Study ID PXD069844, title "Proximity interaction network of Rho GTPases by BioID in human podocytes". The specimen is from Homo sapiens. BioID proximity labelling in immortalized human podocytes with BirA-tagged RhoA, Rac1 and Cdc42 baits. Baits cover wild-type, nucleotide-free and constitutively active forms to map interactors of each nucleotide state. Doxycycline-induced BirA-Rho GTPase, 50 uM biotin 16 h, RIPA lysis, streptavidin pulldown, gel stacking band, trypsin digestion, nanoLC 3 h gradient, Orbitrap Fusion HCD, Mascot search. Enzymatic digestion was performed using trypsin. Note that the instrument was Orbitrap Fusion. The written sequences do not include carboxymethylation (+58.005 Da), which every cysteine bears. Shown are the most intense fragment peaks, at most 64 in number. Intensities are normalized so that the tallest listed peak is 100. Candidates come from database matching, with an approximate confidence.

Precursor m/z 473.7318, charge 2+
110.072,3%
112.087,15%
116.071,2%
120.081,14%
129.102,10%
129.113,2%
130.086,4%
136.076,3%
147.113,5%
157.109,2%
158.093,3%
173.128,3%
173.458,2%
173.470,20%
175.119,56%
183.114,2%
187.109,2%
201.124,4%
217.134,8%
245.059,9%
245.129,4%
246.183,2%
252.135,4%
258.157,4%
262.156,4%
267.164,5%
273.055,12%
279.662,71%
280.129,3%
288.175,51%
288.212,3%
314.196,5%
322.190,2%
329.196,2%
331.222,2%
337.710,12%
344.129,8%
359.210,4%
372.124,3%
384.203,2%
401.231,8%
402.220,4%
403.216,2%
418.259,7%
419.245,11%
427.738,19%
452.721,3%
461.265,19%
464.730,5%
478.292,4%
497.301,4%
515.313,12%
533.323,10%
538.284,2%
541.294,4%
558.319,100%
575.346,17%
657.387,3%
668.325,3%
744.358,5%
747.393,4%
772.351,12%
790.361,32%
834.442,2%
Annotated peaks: 558.319 = y4-NH3 | 279.662 = y4-NH3^2+ | 175.119 = y1 | 288.175 = y4^2+ | 461.265 = y3-NH3 | 575.346 = y4 | 112.087 = immonium R-NH3 | 120.081 = immonium F | 772.351 = b6 | 337.710 = y5^2+ | 273.055 = b2 | 245.059 = a2 | 344.129 = a3 | 401.231 = internal PFR | 217.134 = internal PF-CO | 314.196 = y2-NH3 | 744.358 = a6 | 464.730 = precursor-H2O^2+ | 245.129 = internal PF | 478.292 = y3 | 372.124 = b3 | 657.387 = y5-NH3 | 158.093 = y1-NH3 | 129.113 = immonium R | 329.196 = y5-NH3^2+ | 157.109 = y1-H2O | 331.222 = y2
Candidates, best first:
1. (pyro)-QCVPFRR [99%]
Elemental formula: C41H63N13O11S; Precursor error: -0.0 ppm; Intensity explained: 68%; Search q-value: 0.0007; Protein: Large ribosomal subunit protein uL22 (RPL17, P18621); Organism: Homo sapiens